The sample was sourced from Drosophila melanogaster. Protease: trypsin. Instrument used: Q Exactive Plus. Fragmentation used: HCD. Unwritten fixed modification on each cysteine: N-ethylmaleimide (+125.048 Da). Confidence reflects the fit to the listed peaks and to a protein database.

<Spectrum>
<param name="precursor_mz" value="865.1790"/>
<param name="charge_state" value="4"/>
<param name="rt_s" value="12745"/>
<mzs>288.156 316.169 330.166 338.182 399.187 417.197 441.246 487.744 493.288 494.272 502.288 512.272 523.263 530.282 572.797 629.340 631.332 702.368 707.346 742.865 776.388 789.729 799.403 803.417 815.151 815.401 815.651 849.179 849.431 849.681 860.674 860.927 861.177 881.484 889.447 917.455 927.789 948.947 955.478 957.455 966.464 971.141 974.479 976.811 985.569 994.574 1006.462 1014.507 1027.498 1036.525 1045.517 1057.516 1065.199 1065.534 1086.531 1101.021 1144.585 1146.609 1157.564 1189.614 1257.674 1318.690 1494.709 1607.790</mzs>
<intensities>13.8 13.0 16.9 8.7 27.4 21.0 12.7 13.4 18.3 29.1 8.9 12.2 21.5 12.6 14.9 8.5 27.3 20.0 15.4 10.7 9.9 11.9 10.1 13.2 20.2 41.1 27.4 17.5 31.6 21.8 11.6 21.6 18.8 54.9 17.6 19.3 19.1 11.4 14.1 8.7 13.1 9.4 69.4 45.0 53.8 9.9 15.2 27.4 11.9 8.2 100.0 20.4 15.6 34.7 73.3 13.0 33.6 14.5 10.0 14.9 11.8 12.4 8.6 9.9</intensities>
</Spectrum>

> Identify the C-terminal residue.
R = arginine.

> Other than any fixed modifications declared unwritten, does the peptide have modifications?
Yes. Reportable: oxidation on M19.

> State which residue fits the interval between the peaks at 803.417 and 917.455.
The residue mass of asparagine (N) is 114.043, which matches the gap of 114.038.

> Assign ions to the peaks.
- b3, 288.156
- y5^2+, 316.169
- internal-LSE, 330.166
- y2, 338.182
- b4-H2O, 399.187
- b4, 417.197
- y9^2+, 487.744
- y4, 494.272
- a5, 502.288
- b5-H2O, 512.272
- y10^2+, 523.263
- b5, 530.282
- y11^2+, 572.797
- y12^2+, 629.340
- y5, 631.332
- y6, 702.368
- y14^2+, 776.388
- y21^3+, 789.729
- y7, 803.417
- y29^4+, 815.151
- y29^4+ isotope, 815.401
- y29^4+ 2nd isotope, 815.651
- precursor-CH4SO^4+, 849.179
- precursor-CH4SO^4+ isotope, 849.431
- precursor-CH4SO^4+ 2nd isotope, 849.681
- precursor-H2O^4+, 860.674
- precursor-NH3^4+, 860.927
- precursor-NH3^4+ isotope, 861.177
- b16^2+, 889.447
- y8, 917.455
- y25^3+, 927.789
- y17^2+, 948.947
- y9-NH3, 957.455
- y9, 974.479
- y26^3+, 976.811
- y18^2+, 1006.462
- y27^3+, 1014.507
- b18^2+, 1027.498
- y10, 1045.517
- y28^3+, 1057.516
- y29^3+, 1086.531
- b19^2+, 1101.021
- y11, 1144.585
- b20^2+, 1157.564
- y12, 1257.674
- b12, 1318.690

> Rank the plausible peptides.
SLSELFDALDKVKDSEEFM[Oxidation]LVAGNTAHGVYR
Posterior probability: 0.99